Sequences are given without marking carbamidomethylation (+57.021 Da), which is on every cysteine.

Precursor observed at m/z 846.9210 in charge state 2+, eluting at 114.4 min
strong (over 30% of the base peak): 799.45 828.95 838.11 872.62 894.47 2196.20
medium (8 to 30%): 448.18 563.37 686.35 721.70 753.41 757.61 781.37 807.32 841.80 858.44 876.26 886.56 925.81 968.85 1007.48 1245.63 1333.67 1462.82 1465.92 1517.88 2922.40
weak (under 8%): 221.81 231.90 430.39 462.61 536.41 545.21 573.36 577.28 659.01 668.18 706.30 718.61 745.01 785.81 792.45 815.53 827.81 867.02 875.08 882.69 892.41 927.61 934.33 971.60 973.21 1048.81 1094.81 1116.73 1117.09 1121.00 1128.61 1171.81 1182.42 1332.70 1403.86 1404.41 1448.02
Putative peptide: DIESQLLSTEESEGR
Chance of being right: 99%
Chemical formula: C68H113N19O31; Calculated monoisotopic mass: 1691.7850 Da; Precursor mass error: +25.1 ppm; Bonds covered: 8 of 14; Measured neutral mass: 1691.827 Da
Peak labels:
- y(4), 448.18
- a(5), 545.21
- b(5), 573.36
- y(5), 577.28
- b(6), 686.35
- y(6), 706.30
- b(7)-H2O, 781.37
- b(7), 799.45
- y(7), 807.32
- precursor-H2O++, 838.11
- a(8), 858.44
- y(8)-H2O, 876.26
- b(8), 886.56
- y(8), 894.47
- y(9), 1007.48
- b(10), 1116.73
- b(11), 1245.63
- b(12), 1332.70

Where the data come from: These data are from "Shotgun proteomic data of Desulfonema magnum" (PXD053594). The sample derives from Desulfonema magnum str. Montpellier. Recorded for this sample: material: cells; medium: butyrate; extract: whole-cell lysate, in-solution tryptic digest (shotgun). The enzyme used for digestion was trypsin. Acquisition instrument: Bruker Daltonics amaZon series. Expect fragment mass errors of up to 0.5 m/z.